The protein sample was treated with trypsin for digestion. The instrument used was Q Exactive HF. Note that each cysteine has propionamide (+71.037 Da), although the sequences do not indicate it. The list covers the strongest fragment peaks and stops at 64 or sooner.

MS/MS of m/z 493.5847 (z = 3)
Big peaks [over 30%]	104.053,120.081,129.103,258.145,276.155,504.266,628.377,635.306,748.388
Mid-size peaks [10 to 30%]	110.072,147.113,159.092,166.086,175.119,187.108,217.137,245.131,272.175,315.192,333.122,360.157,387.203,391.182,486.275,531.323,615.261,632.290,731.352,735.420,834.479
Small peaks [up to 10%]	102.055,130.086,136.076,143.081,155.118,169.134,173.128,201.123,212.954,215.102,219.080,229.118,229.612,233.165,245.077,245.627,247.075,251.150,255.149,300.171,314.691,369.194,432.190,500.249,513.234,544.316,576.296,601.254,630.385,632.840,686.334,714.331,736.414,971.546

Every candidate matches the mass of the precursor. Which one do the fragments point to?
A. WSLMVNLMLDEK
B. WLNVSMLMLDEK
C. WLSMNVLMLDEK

It is C, WLSMNVLMLDEK. In terms of matched b and y ions, the counts are 8 for A, 8 for B and 10 for C.

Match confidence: 0.99
Peak labels:
- imm(E), 102.055
- imm(M), 104.053
- y1-H2O+, 129.103
- y1-NH3+, 130.086
- y1+, 147.113
- imm(W), 159.092
- LS-CO internal, 173.128
- LS internal, 201.123
- LM-CO internal, 217.137
- SM internal, 219.080
- LD internal, 229.118
- DE internal, 245.077
- LM internal, 245.131
- y2-H2O+, 258.145
- a2+, 272.175
- y2+, 276.155
- b2+, 300.171
- SMN internal, 333.122
- MLD internal, 360.157
- b3-H2O+, 369.194
- b3+, 387.203
- y3+, 391.182
- SMNV internal, 432.190
- y4+, 504.266
- b5-NH3+, 615.261
- b5+, 632.290
- y5+, 635.306
- b6-NH3+, 714.331
- b6+, 731.352
- y6+, 748.388